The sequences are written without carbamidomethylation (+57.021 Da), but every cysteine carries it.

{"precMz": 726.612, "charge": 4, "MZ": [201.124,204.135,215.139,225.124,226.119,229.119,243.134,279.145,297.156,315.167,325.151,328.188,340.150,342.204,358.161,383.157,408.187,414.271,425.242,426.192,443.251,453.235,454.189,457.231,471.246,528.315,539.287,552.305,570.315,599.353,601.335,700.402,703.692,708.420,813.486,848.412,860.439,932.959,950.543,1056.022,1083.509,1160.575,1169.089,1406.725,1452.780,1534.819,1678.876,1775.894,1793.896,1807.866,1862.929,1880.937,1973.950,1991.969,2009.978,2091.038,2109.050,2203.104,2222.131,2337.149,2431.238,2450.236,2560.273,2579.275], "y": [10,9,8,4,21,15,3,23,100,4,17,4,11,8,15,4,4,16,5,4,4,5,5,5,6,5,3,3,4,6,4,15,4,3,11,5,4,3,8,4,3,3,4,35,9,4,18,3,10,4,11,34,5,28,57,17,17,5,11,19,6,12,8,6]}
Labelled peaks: y2 +GK at 204.135, y4 +PL at 414.271, y5 +N at 528.315, y6 +A at 599.353, y7 +T at 700.402, y8 +L at 813.486, y9 +H at 950.543, y13 at 1406.725, y14 +K at 1534.819, y16 +GS at 1678.876, y17 +D at 1793.896, y18 +S at 1880.937, y19 +E at 2009.978, y20 +V at 2109.050, y20^3+ at 703.692, y21 +L at 2222.131, y22 +D at 2337.149, y22^2+ at 1169.089, y23 +L at 2450.236, y24 +E at 2579.275, y24^3+ at 860.439, b4 at 325.151, b5 +E at 454.189, b17^2+ at 848.412, y17-H2O at 1775.894, y18-H2O at 1862.929, y19-H2O at 1991.969, y20-H2O at 2091.038, y22-NH3^2+ at 1160.575, a4 at 297.156, int. VE-CO at 201.124, int. LT at 215.139, int. EL-H2O at 225.124, int. VE at 229.119, int. EL at 243.134, int. DLV at 328.188, int. ELD-H2O at 340.150, int. VEL at 342.204, int. ELD at 358.161, int. N(-nh3)GVE at 383.157, int. VELD at 457.231, int. ELDL at 471.246
Proposed peptide: AN(-nh3)GVELDLVESDGSKPTEEHLTANPLGK [70%]; else something else [30%]

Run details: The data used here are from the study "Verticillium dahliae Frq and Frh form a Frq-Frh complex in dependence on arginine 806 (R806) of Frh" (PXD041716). The analysed material came from Verticillium dahliae JR2. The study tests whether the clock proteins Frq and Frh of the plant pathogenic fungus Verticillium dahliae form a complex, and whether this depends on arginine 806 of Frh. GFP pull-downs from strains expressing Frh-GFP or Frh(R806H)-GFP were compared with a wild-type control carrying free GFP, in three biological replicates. Sample details: strain: JR2; material: mycelium; medium: simulated xylem medium; time: 2 days; extract: GFP pull-down eluate. Digestion protease: trypsin. Data were collected on Q Exactive HF. Fragments with a clear isotope pattern were recalculated as singly charged ions.